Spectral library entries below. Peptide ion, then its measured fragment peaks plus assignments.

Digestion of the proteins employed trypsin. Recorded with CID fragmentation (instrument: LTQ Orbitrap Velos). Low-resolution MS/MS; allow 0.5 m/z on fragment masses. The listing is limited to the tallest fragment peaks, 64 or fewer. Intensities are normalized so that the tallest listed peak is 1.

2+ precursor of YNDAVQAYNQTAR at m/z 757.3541
278.12 0.03 "b2"
301.04 0.05
347.15 0.06 "y3"
376.11 0.02 "b3-NH3"
383.11 0.02
393.07 0.09 "b3"
400.09 0.06
419.05 0.04
447.08 0.06 "b4-NH3"
464.13 0.08 "b4"
475.19 0.07 "y4"
476.25 0.02
518.19 0.05
528.27 0.02
535.19 0.04 "a5"
543.26 0.04
545.23 0.02 "b5-H2O"
546.17 0.06 "b5-NH3"
563.11 0.17 "b5"
564.25 0.03 "b5 iso1"
572.28 0.03 "y5-NH3"
589.27 0.29 "y5"
590.25 0.05 "y5 iso1"
629.23 0.03
634.33 0.05
663.37 0.02
673.15 0.04 "b6-H2O"
674.20 0.06 "b6-NH3"
691.23 0.11 "b6"
692.33 0.03 "b6 iso1"
700.18 0.02
708.38 0.02
717.34 0.03
734.41 0.03
735.28 0.09 "y6-NH3"
739.54 0.12
740.45 0.11
744.32 0.02 "b7-H2O"
745.26 0.06 "b7-NH3"
748.55 0.03
752.33 0.03 "y6"
823.36 0.53 "y7"
824.34 0.16 "y7 iso1"
893.44 0.03
908.43 0.06 "b8-NH3"
925.32 0.08 "b8"
926.41 0.04 "b8 iso1"
933.42 0.02 "y8-H2O"
934.48 0.09 "y8-NH3"
935.41 0.03 "y8-NH3 iso1"
951.41 1.00 "y8"
952.41 0.32 "y8 iso1"
1022.42 0.03 "b9-NH3"
1039.34 0.03 "b9"
1050.45 0.24 "y9"
1051.45 0.09 "y9 iso1"
1121.57 0.09 "y10"
1122.61 0.03 "y10 iso1"
1150.49 0.02 "b10-NH3"
1167.54 0.02 "b10"
1236.55 0.10 "y11"
1237.59 0.04 "y11 iso1"
1268.53 0.02 "b11"
1339.45 0.02 "b12"
Reliability: 0.99

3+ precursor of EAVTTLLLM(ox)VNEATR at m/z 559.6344
173.04 0.08 "a2"
200.97 0.09 "b2"
347.21 0.08 "y3"
383.13 0.11 "b4-H2O"
403.17 0.25
418.60 0.14 "y7 2+"
465.59 0.08
466.37 0.11
475.22 0.38 "y8 2+"
476.36 0.08
478.28 0.09
485.63 0.10
487.05 0.22
494.57 0.13
499.21 0.08
500.15 0.09
514.50 0.11
523.32 0.14
524.31 0.09
531.69 0.35 "y9 2+"
534.58 0.10
535.22 0.08 "b10-H2O 2+"
535.96 0.11
541.28 0.49
542.26 0.33
543.60 0.26
544.23 0.18 "b10 2+"
544.86 0.08
547.58 0.47
549.98 0.35
550.81 0.18
572.34 0.07 "y5-H2O"
579.16 0.13
588.32 0.17 "y10 2+"
589.26 0.67
590.24 0.36
622.97 0.24
623.84 0.12
629.50 0.09
637.01 0.13
638.69 0.18 "y11 2+"
658.88 0.11
665.61 0.09
672.63 0.25
673.42 0.20
689.32 0.40 "y6"
692.16 0.08 "b13-H2O 2+"
694.45 0.17
701.56 0.20 "b13 2+"
702.47 0.18
703.42 0.09
710.30 0.11
728.44 0.22 "b7"
737.18 0.84
737.94 1.00
738.95 0.16
751.09 0.19
751.83 0.09 "b14 2+"
781.40 0.09
823.20 0.08
860.26 0.16
973.45 0.24
974.47 0.11
1086.48 0.09
Reliability: 0.99

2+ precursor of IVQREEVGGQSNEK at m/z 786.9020
373.09 0.05 "y3-NH3"
442.19 0.05
477.21 0.18 "y4"
497.39 0.09 "b4"
573.18 0.06
583.39 0.06
609.52 0.06
617.07 0.07
626.29 0.07 "b5"
627.39 0.05
662.40 0.11 "y6"
663.39 0.06 "y6 iso1"
672.11 0.36
672.99 0.07
681.09 0.15 "y12 2+"
690.83 0.05
702.40 0.10
705.09 0.10
713.60 0.05
714.37 0.06
718.50 0.05
719.31 0.44 "y7"
720.49 0.16 "y7 iso1"
722.28 0.14
723.34 0.07
727.42 0.14 "a6"
730.64 0.17 "y13 2+"
735.56 0.14
738.43 0.07 "b6-NH3"
746.75 0.07
752.35 0.12
753.09 0.13
755.35 0.75 "b6"
756.44 0.23 "b6 iso1"
761.08 0.12
765.53 0.05
768.66 0.25
769.53 1.00
770.34 0.19
772.87 0.06
777.70 0.39 "precursor-H2O 2+"
778.33 0.30
778.94 0.17
801.53 0.07
818.40 0.34 "y8"
819.42 0.06 "y8 iso1"
826.42 0.06 "a7"
854.47 0.70 "b7"
855.53 0.24 "b7 iso1"
911.50 0.23 "b8"
912.43 0.14 "b8 iso1"
947.39 0.08 "y9"
968.48 0.21 "b9"
1068.60 0.06 "a10"
1076.52 0.07 "y10"
1096.53 0.35 "b10"
1097.66 0.18 "b10 iso1"
1183.62 0.12 "b11"
1184.54 0.09 "b11 iso1"
1297.62 0.13 "b12"
1298.65 0.09 "b12 iso1"
1426.63 0.17 "b13"
1427.62 0.15 "b13 iso1"
1444.74 0.09
Reliability: 0.99